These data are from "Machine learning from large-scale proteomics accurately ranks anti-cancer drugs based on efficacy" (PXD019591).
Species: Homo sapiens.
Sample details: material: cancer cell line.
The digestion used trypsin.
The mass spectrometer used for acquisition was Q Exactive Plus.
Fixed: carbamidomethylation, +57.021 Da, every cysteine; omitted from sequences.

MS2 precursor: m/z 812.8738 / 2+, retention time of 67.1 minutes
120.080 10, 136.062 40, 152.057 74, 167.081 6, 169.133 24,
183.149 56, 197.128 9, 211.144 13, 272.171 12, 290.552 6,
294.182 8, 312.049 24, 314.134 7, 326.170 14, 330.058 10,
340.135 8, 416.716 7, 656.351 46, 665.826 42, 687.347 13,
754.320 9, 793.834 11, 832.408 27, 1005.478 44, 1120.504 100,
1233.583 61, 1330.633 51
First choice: T[Phospho]IPIDGNFFTYTR
Match confidence: 0.90
Chemical formula: C72H106N17O24P
Calculated monoisotopic mass: 1623.7334 Da
Backbone bonds with an ion: 5 of 12
From protein: Aldehyde dehydrogenase 1A1 (ALDH1A1, P00352)
Position in protein: 144-156
Species: Homo sapiens
Neutral mass: 1623.733 Da
Fragment assignments:
120.080 10 <Imm-F>, 136.062 40 <unassigned>, 152.057 74 <unassigned>, 167.081 6 <unassigned>, 169.133 24 <unassigned>,
183.149 56 <int IP-CO>, 197.128 9 <b2-H3PO4>, 211.144 13 <int IP>, 272.171 12 <unassigned>, 290.552 6 <unassigned>,
294.182 8 <b3-H3PO4>, 312.049 24 <unassigned>, 314.134 7 <unassigned>, 326.170 14 <int PID>, 330.058 10 <unassigned>,
340.135 8 <unassigned>, 416.716 7 <unassigned>, 656.351 46 <unassigned>, 665.826 42 <y11(2+)>, 687.347 13 <y5>,
754.320 9 <unassigned>, 793.834 11 <unassigned>, 832.408 27 <unassigned>, 1005.478 44 <y8>, 1120.504 100 <y9>,
1233.583 61 <y10>, 1330.633 51 <y11>